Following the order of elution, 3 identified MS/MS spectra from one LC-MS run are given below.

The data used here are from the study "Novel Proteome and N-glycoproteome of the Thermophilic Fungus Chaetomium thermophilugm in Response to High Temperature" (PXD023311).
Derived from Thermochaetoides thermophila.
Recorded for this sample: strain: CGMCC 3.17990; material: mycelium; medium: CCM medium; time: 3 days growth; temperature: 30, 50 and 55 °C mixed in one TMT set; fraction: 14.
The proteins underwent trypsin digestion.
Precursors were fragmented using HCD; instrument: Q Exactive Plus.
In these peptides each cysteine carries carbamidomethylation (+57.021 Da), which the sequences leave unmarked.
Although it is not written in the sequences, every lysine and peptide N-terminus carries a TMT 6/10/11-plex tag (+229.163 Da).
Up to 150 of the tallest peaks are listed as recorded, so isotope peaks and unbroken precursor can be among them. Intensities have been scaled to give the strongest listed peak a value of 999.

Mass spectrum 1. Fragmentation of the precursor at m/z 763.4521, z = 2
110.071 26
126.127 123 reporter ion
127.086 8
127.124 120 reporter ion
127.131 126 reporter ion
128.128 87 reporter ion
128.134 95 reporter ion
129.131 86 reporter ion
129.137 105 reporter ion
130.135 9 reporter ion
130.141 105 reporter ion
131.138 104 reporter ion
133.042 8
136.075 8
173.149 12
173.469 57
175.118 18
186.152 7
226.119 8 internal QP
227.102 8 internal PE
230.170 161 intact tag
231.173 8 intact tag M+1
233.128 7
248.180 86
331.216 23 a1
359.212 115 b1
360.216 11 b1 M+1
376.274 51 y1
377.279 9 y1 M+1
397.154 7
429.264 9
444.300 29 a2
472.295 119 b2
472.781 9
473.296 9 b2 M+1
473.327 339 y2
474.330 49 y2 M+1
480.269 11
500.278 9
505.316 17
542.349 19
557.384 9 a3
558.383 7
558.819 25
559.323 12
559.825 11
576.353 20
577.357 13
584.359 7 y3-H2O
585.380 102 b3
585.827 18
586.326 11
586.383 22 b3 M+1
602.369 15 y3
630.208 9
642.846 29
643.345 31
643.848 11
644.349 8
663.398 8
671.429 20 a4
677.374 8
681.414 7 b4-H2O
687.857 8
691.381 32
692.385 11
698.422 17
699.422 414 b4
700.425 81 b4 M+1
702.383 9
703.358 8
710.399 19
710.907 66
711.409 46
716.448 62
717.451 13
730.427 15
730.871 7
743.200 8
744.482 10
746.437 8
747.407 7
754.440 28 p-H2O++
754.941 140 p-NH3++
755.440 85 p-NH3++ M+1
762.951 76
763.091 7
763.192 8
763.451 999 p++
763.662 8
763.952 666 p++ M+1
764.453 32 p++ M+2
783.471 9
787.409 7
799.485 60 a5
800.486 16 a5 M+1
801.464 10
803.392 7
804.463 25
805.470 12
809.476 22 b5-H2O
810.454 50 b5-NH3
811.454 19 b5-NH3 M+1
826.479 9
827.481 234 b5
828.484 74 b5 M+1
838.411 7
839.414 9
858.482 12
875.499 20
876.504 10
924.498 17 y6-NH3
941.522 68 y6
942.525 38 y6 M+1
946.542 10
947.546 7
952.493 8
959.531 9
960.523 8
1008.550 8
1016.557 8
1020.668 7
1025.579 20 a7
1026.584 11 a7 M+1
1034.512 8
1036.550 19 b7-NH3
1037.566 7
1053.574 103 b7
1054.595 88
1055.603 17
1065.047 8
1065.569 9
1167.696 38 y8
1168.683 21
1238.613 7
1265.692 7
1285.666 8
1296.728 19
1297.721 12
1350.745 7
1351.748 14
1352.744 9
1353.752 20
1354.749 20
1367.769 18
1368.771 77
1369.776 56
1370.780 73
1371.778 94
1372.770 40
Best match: ELLNQPEPK
Match confidence: very high
Other contenders: nothing close
Molecular formula: C63[13C]8H118N14[15N]2O20; Calculated mass: 1524.8917 Da; Matched intensity: 74%; Protein: Iron-sulfur assembly protein 1 (CTHT_0000960, G0RYX9); Precursor neutral mass: 1524.890 Da

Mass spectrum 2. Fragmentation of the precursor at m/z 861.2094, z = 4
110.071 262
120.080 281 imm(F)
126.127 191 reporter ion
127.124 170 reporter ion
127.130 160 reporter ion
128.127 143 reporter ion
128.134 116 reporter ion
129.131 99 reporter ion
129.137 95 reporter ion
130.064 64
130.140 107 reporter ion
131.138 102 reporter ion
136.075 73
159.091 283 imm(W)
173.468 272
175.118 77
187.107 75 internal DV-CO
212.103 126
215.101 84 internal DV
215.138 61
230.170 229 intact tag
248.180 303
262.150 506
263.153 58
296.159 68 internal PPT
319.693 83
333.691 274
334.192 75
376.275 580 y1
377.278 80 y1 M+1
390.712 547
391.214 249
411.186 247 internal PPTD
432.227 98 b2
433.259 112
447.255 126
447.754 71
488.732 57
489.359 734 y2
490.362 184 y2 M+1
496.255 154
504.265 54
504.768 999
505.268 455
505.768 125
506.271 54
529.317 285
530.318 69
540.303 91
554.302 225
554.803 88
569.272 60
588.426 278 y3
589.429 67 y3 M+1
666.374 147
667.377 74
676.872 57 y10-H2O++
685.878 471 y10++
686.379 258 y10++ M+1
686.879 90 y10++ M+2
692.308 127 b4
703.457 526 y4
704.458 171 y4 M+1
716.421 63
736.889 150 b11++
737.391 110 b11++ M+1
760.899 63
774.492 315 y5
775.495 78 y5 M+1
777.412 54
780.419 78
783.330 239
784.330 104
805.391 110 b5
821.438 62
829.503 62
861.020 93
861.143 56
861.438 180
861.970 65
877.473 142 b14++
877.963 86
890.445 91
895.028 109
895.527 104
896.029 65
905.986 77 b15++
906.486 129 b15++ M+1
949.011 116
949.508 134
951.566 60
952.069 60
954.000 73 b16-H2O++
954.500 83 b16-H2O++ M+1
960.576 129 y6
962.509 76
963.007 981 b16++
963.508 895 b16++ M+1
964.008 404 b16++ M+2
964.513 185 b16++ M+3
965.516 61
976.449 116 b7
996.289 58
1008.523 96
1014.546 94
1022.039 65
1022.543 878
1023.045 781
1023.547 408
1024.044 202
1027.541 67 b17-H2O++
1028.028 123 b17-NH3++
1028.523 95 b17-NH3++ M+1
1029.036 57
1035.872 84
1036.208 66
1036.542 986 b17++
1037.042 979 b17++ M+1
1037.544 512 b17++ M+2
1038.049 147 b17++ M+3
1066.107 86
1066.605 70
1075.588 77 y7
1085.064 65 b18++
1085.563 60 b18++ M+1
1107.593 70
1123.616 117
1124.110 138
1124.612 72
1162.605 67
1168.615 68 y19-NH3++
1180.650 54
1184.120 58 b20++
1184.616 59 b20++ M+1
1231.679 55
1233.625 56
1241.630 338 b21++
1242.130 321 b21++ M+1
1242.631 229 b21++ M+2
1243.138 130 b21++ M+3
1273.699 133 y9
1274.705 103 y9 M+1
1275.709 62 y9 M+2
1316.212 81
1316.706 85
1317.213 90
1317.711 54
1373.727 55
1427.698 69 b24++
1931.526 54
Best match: SDEMINGIINRPALGNFPPTDWADVLK
Match confidence: very high
Other contenders: nothing close
Molecular formula: C149[13C]8H247N37[15N]2O45S; Calculated mass: 3440.8168 Da; Matched intensity: 55%; Protein: 4-aminobutyrate aminotransferase (CTHT_0025770, G0S677); Precursor neutral mass: 3440.808 Da

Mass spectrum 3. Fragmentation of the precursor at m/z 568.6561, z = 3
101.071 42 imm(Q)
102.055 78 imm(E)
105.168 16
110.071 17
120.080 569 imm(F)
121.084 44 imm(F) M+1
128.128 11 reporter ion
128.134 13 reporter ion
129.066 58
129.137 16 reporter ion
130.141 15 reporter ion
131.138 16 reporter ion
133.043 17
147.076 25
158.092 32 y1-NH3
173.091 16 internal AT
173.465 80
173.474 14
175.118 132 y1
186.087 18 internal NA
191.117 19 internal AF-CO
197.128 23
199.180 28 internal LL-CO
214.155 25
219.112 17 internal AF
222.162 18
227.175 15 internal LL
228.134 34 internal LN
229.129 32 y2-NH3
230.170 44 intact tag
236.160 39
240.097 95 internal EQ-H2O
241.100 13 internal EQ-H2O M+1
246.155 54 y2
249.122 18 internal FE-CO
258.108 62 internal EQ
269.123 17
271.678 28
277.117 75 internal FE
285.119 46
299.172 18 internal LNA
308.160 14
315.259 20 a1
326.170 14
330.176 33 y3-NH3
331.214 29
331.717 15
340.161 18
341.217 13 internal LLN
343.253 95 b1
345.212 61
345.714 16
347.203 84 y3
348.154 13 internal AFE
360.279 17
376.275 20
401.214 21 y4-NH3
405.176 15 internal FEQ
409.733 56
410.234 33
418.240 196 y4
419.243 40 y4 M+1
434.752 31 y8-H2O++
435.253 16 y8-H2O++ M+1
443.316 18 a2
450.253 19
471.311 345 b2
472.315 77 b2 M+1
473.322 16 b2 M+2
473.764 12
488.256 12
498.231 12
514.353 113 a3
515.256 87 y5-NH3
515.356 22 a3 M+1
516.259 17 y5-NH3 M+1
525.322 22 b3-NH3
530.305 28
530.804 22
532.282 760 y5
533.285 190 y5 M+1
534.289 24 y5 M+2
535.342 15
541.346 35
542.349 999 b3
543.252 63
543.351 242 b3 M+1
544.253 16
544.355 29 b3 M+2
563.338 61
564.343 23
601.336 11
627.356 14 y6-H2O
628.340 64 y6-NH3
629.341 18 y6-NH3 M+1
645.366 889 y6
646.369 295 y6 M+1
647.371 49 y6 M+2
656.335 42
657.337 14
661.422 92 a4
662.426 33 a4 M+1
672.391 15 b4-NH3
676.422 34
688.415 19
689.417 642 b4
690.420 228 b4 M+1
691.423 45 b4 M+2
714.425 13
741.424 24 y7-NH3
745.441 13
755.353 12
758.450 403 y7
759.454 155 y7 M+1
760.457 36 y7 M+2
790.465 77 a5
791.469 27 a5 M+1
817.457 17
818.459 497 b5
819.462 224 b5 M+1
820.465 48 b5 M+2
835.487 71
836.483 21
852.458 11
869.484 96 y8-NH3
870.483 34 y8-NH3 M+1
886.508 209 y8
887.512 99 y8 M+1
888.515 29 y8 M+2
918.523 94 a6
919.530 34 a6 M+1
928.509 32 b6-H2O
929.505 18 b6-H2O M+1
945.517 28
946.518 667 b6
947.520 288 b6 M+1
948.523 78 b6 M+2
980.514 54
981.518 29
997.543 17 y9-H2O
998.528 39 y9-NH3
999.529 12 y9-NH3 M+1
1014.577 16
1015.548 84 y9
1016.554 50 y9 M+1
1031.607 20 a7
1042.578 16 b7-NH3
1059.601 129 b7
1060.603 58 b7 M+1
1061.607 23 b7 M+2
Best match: LQAFEQLLNATAR
Match confidence: very high
Other contenders: nothing close
Molecular formula: C73[13C]4H127N20[15N]O22; Calculated mass: 1702.9569 Da; Matched intensity: 88%; Protein: BHLH domain-containing protein (CTHT_0040640, G0SA14); Precursor neutral mass: 1702.946 Da